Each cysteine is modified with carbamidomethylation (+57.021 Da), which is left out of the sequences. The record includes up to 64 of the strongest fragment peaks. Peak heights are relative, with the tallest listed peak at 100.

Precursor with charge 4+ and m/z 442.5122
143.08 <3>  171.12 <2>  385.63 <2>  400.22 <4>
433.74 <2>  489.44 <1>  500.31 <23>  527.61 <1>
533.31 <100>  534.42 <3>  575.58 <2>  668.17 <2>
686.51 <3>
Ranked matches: {"GIVYGKPKHQGITQLK": "90%"}
Elemental formula: C81H135N23O21; Monoisotopic mass: 1766.0203 Da; Backbone bonds with an ion: 5 of 15; Precursor neutral mass: 1766.020 Da; Stretches of unproven order: G1-I2, G5-K6, P7-I12, T13-K16
Marked peaks:
143.08 <3>[a2]  171.12 <2>[b2]  385.63 <2>[unknown]  400.22 <4>[unknown]
433.74 <2>[unknown]  489.44 <1>[y4]  500.31 <23>[y13+++]  527.61 <1>[unknown]
533.31 <100>[y14+++]  534.42 <3>[unknown]  575.58 <2>[y10++]  668.17 <2>[y12++]
686.51 <3>[unknown]

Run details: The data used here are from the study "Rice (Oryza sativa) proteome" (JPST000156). Sample source (organism): Oryza sativa. Sample details: material: undifferentiated cultured cells; extract: tryptic digest. The proteins had been digested by trypsin. For these measurements the instrument was LTQ Orbitrap. Fragment masses are of low resolution, good to about 0.5 m/z.